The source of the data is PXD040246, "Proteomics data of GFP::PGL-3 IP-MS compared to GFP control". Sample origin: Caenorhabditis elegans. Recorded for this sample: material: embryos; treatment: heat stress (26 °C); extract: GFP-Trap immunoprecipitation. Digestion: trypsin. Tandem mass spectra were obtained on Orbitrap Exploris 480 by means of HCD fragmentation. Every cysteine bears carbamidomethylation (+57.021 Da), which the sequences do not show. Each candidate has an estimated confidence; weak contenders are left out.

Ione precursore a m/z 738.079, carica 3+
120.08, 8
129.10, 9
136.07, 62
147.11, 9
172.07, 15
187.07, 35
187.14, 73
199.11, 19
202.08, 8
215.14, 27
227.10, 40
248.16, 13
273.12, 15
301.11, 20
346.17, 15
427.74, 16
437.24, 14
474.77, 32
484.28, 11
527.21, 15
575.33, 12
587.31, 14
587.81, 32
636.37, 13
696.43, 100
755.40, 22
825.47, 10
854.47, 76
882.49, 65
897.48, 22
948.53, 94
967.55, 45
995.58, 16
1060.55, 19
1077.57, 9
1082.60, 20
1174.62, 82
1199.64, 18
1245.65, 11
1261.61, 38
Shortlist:
1. KASQTAPAVLYSLGEPPLELK | 99%
Mods: none | Share of listed intensity explained: 52% | Cleavages seen: 10 of 20 | Protein: Probable actin-related protein 2/3 complex subunit 2 (arx-4, Q8WTM6) | Precursor neutral mass: 2211.215 Da | Order not fixed by the main ion series: K1-A6, P7-A8, P16-L20
Peak assignments: 147.11: y1; 696.43: y6; 825.47: y7; 882.49: y8; 995.58: y9; 1082.60: y10; 1245.65: y11; 587.31: b6; 755.40: b8; 854.47: b9; 427.74: b9^2+; 967.55: b10; 484.28: b10^2+; 129.10: y1-H2O; 1199.64: b12-H2O; 187.07: internal GE; 199.11: internal EP-CO; 227.10: internal EP; 437.24: internal EPPL; 136.07: imm. Y